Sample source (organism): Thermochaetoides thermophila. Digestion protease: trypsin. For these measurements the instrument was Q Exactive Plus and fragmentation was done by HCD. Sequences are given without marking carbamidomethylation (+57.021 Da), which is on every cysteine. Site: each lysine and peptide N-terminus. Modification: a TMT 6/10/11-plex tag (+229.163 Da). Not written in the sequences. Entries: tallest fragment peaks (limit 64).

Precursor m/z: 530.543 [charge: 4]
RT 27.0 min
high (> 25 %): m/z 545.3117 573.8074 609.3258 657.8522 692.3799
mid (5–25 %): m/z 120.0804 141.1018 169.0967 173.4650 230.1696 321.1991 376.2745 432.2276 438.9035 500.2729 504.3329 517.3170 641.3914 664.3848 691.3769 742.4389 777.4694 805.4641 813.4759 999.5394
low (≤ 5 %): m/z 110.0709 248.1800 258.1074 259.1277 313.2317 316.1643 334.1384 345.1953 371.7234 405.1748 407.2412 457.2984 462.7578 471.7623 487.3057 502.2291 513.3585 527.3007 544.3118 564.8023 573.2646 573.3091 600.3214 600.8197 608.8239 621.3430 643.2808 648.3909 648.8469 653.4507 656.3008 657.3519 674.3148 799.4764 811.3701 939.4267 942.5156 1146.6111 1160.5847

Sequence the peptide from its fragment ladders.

From precursor m/z 530.543 and charge 4+, the neutral mass comes to 2118.143 Da.

y ions: C-terminus first, starting mass water plus a proton (19.018):
y1 376.2745: +357.2567 = K(+229.16)
y2 504.3329: +128.0584 = Q
y3 641.3914: +137.0585 = H
y4 742.4389: +101.0475 = T
y5 813.4759: +71.0370 = A
y6 942.5156: +129.0397 = E
y7 999.5394: +57.0238 = G
y8 1146.6111: +147.0717 = F
Intact peptide (MH+) less the final y ion: 972.54 = an unresolved gap

The b series is read from the N-terminus and starts from a proton (1.007):
b1 345.1953: +344.1880 = D with the terminal +229.16
b2 432.2276: +87.0323 = S
b3 545.3117: +113.0841 = L/I
b4 692.3799: +147.0682 = F
b5 805.4641: +113.0842 = L/I

Joining the ladders at b 805.4641 and y 1146.6111: 168.08 = a gap that could be A + P

Sequence with mass gaps: DSLFL{168.08}FGEATHQK. I and L are not distinguished.

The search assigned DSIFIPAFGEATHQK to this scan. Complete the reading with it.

The gap of 168.08 is PA, calculated 168.090.
The peptide's calculated mass is 2118.152 Da.

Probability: 0.99
Fragment annotation:
b4	692.3799
y10(2+)	657.8522
b3	545.3117
y8(2+)	573.8074
y9(2+)	609.3258
b5	805.4641
Imm-F	120.0804
y2	504.3329
y3	641.3914
y7(2+)	500.2729
y10(3+)	438.9035
y1	376.2745
internal PA	169.0967
a4	664.3848
y4	742.4389
internal PA-CO	141.1018
b2	432.2276
a3	517.3170
y5	813.4759
y7	999.5394
y3(2+)	321.1991
a5	777.4694
intact tag	230.1696
y5(2+)	407.2412
y10-H2O(2+)	648.8469
Imm-H	110.0709
y2-NH3	487.3057
internal PAF	316.1643
internal PAFGE	502.2291
y8-H2O(2+)	564.8023
b1	345.1953
internal PAFGEA	573.2646
y4(2+)	371.7234
y8	1146.6111
y6	942.5156
internal FGE	334.1384
y9-H2O(2+) M+1	600.8197
b3-H2O	527.3007
y6(2+)	471.7623
internal AFGE	405.1748
y9-H2O(2+)	600.3214
internal GEA	258.1074
y6-H2O(2+)	462.7578